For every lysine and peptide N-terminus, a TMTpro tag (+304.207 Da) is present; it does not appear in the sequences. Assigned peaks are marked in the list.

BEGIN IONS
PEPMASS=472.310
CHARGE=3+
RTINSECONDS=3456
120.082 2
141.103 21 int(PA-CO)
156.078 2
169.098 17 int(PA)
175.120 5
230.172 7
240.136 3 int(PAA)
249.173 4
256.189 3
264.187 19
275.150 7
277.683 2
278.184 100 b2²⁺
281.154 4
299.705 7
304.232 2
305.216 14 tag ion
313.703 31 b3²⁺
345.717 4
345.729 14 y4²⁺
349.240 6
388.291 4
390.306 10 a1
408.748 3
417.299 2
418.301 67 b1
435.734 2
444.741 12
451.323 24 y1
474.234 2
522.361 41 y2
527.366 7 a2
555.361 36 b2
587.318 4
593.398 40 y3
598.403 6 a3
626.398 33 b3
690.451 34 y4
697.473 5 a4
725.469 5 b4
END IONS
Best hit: LHAVPAAK
Certainty: 99%
Competing matches: none
Modified residues: only the fixed ones
Theoretical neutral mass: 1413.8953 Da
Matched intensity: 83%
Bonds covered: 7 of 7
Order not shown by the fragments: none

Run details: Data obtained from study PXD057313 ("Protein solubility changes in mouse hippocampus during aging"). Material from Mus musculus was analysed. The sample: run type: fraction series; material: hippocampus; fraction: 12. The protease used was trypsin. The spectra come from Orbitrap Exploris 480, and fragmentation was by HCD.